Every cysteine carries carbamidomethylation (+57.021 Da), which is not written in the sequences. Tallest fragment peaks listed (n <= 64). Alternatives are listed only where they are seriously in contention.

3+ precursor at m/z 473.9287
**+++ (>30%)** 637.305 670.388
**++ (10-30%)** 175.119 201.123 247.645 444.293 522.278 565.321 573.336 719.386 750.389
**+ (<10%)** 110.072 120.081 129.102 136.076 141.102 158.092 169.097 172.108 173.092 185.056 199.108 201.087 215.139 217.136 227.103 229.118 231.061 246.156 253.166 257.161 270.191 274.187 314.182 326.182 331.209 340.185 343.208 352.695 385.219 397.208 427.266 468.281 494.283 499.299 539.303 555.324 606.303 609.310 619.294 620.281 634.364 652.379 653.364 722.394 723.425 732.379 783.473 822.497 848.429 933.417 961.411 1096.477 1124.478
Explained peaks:
175.119,y(1)+ +R
274.187,y(2)+ +V
331.209,y(3)+ +G
444.293,y(4)+ +L
573.336,y(5)+ +E
670.388,y(6)+ +P
783.473,y(7)+ +L
270.191,b(2)+ +LR
385.219,b(3)+ +D
522.278,b(4)+ +H
637.305,b(5)+ +D
750.389,b(6)+ +L
158.092,y(1)-NH3+
257.161,y(2)-NH3+
314.182,y(3)-NH3+
427.266,y(4)-NH3+
555.324,y(5)-H2O+
652.379,y(6)-H2O+
653.364,y(6)-NH3+
253.166,b(2)-NH3+
619.294,b(5)-H2O+
620.281,b(5)-NH3+
732.379,b(6)-H2O+
494.283,a(4)+
609.310,a(5)+
722.394,a(6)+
199.108,int PE-CO
201.123,int DL-CO
227.103,int PE
229.118,int DL
340.185,int LPE
397.208,int PELG
110.072,immonium H
Proposed peptide: LRDHDLPELGVR (high, 99%)
Mass error: +0.9 ppm
Explained intensity: 74%
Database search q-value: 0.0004

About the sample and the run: The study covers Spodoptera frugiperda and Trichoplusia ni. Sample conditions: strain: Sf21; material: cells; extract: tryptic peptides, high pH reversed-phase prefractionated; method: MaxQuant Andromeda peak list, HCD FTMS. enzyme=trypsin. Fragments with a clear isotope pattern were recalculated as singly charged ions.